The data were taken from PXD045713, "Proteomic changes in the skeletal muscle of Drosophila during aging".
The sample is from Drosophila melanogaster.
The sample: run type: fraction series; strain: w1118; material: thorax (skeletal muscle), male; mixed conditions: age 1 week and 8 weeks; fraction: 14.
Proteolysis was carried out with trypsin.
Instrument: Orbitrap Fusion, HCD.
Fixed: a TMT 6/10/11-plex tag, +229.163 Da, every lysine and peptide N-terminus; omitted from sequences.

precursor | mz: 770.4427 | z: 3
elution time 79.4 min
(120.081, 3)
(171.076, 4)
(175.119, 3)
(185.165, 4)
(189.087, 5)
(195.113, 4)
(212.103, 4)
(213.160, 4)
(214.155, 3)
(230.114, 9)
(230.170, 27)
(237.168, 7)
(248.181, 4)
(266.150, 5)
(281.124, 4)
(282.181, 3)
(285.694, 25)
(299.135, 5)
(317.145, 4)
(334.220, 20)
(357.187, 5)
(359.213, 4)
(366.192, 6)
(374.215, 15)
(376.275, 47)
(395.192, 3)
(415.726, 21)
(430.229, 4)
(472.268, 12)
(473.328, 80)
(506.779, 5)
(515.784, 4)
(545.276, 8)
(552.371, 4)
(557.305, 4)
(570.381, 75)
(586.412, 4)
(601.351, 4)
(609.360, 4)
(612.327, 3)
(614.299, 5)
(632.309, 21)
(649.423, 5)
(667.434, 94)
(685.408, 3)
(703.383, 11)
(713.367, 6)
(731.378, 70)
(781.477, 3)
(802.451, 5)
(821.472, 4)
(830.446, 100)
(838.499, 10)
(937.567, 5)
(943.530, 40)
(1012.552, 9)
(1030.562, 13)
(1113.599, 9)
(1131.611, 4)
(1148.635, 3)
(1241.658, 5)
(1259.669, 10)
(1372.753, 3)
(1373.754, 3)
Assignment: EGESVVLSTQIVGNPPPK, 99%
Mods: only the fixed ones
Molecular formula: C97[13C]8H175N23[15N]2O32
Intensity explained: 87%
Source protein: Titin (sls, Q9I7U4)
Taxon: Drosophila melanogaster
Measured neutral mass: 2308.306 Da
Assignments: [(171.076, "internal ST-H2O"), (185.165, "internal VL-CO"), (189.087, "internal ST"), (195.113, "internal PP"), (212.103, "internal NP"), (213.160, "internal VL"), (230.114, "internal TQ"), (230.170, "intact tag"), (237.168, "y2 2+"), (285.694, "y3 2+"), (299.135, "internal STQ-H2O"), (317.145, "internal STQ"), (334.220, "y4 2+"), (359.213, "b1"), (376.275, "y1"), (430.229, "internal LSTQ"), (473.328, "y2"), (545.276, "b3"), (552.371, "y3-H2O"), (570.381, "y3"), (614.299, "b4-H2O"), (632.309, "b4"), (649.423, "y4-H2O"), (667.434, "y4"), (703.383, "a5"), (713.367, "b5-H2O"), (731.378, "b5"), (781.477, "y5"), (802.451, "a6"), (821.472, "y6-NH3"), (830.446, "b6"), (838.499, "y6"), (937.567, "y7"), (943.530, "b7"), (1012.552, "b8-H2O"), (1030.562, "b8"), (1113.599, "b9-H2O"), (1131.611, "b9"), (1241.658, "b10-H2O"), (1259.669, "b10"), (1372.753, "b11"), (1373.754, "b11 isotope")]